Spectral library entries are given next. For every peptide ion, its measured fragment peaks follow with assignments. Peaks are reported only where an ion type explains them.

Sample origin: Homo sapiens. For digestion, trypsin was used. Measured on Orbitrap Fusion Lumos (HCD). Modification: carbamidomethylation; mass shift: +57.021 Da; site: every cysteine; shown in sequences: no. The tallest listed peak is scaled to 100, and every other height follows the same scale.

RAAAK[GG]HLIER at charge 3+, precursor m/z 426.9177
- 175.119: 45 <y1>
- 304.162: 18 <y2>
- 306.686: 8 <b5^2+>
- 334.199: 26 <y5^2+>
- 342.224: 10 <a4>
- 370.218: 13 <b4>
- 375.214: 28 <b6^2+>
- 417.247: 67 <y3>
- 431.755: 19 <b7^2+>
- 530.331: 100 <y4>
- 543.806: 10 <b9-18^2+>
- 584.361: 24 <a5>
- 612.358: 19 <b5>
- 667.389: 48 <y5>
Confidence: 99%

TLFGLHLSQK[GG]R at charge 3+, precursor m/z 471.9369
- 175.119: 6 <y1>
- 187.144: 100 <a2>
- 215.139: 13 <b2>
- 223.155: 4 <internal LH-28>
- 251.150: 6 <internal LH>
- 308.173: 5 <internal GLH>
- 318.181: 4 <internal LFG>
- 400.231: 2 <y2-17>
- 417.255: 2 <y2>
- 421.254: 3 <internal GLHL>
- 432.739: 3 <y6-18^2+>
- 441.749: 35 <y6^2+>
- 455.240: 10 <internal FGLH>
- 498.291: 6 <y7^2+>
- 526.802: 14 <y8^2+>
- 545.318: 4 <y3>
- 591.329: 3 <y9-18^2+>
- 591.824: 3 <y9-17^2+>
- 600.336: 57 <y9^2+>
- 615.322: 2 <y4-17>
- 632.346: 46 <y4>
- 656.877: 7 <y10^2+>
- 728.408: 4 <y5-17>
- 745.430: 40 <y5>
- 882.484: 15 <y6>
- 1052.599: 2 <y8>
Confidence: 99%